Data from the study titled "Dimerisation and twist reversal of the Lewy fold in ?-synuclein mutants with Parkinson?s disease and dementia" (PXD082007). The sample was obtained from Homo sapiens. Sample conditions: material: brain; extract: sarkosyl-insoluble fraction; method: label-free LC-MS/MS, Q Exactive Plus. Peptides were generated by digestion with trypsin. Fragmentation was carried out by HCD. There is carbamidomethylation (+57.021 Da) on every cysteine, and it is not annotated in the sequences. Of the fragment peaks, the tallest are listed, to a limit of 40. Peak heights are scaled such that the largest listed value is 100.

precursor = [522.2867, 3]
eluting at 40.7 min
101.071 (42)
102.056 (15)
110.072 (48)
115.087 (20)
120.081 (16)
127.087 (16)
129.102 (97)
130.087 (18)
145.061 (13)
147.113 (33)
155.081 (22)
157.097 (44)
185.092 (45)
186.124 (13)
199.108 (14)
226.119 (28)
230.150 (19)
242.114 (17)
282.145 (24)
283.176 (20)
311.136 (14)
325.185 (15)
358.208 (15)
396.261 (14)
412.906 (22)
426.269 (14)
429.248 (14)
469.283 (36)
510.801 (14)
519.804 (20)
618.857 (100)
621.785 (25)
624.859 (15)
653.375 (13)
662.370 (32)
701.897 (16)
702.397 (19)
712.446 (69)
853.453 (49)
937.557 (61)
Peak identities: y1 = 147.113, y6 = 712.446, y8 = 937.557, y8++ = 469.283, y9++ = 519.804, y11++ = 618.857, y12++ = 662.370, b2 = 145.061, b3 = 242.114, y1-H2O = 129.102, y1-NH3 = 130.087, y9-H2O++ = 510.801, y13-H2O++ = 701.897, b4-H2O = 311.136, int GP-CO = 127.087, int GP = 155.081, int PS-CO = 157.097, int PS = 185.092, int PT = 199.108, int PQ = 226.119, int PSP = 282.145, Imm-Q = 101.071, y13-H2O++ isotope = 702.397
Proposed peptides:
  SGPSPTTPQPLRAQK, confident, 99%
Modifications: none; Elemental formula: C67H113N21O22; Theoretical neutral mass: 1563.8369 Da; Error: +0.9 ppm; Matched intensity: 70%; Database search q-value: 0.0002; Source protein: Centrosomal protein of 170 kDa protein B (CEP170B, Q9Y4F5); Location: 969-983; Species: Homo sapiens; Precursor neutral mass: 1563.838 Da